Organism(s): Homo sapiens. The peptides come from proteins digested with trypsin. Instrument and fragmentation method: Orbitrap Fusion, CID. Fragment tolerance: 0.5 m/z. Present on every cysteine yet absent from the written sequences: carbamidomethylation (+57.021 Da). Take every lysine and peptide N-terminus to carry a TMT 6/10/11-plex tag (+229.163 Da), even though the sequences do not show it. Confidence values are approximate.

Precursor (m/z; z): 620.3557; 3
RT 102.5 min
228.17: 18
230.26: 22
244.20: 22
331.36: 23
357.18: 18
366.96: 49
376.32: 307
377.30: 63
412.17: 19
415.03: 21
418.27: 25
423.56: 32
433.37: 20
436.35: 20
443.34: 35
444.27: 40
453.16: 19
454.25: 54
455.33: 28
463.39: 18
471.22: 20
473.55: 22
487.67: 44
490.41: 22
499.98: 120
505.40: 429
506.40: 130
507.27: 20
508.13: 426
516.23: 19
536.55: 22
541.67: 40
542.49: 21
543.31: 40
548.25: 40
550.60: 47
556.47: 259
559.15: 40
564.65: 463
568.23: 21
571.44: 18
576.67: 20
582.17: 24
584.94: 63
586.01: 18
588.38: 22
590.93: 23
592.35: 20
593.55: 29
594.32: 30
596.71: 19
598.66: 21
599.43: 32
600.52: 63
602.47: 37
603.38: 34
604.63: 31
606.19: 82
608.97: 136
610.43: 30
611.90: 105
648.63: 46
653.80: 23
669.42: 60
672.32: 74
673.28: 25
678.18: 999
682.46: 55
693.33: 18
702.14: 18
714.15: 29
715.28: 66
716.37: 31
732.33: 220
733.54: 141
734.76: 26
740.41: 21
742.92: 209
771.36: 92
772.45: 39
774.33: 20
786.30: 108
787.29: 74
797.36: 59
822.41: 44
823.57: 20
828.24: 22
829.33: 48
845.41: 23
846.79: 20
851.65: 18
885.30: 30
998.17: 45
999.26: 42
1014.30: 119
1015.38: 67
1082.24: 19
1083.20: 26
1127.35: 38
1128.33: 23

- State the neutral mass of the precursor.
  Subtract 1.00728 from the m/z and multiply the result by 3: 1858.045 Da.

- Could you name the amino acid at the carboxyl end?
  The residue is lysine (K).

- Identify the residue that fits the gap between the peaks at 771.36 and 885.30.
  Gap 113.94: asparagine (N), residue mass 114.04.

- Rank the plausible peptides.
  EIAEVNEINLEK, 99%

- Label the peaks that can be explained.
  376.32 (y1), 505.40 (y2), 732.33 (y4), 845.41 (y5), 594.32 (y8(2+)), 543.31 (b3), 672.32 (b4), 771.36 (b5), 885.30 (b6), 1014.30 (b7), 508.13 (b7(2+)), 564.65 (b8(2+)), 678.18 (b10(2+)), 454.25 (b2-H2O), 444.27 (a2), 377.30 (y1 13C), 506.40 (y2 13C), 673.28 (b4 13C), 772.45 (b5 13C), 1015.38 (b7 13C)

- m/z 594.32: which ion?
  m/z 594.32: y8(2+), the last 8 residues (VNEINLEK), charge 2+.

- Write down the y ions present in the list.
  y1, y2, y4, y5 and y8.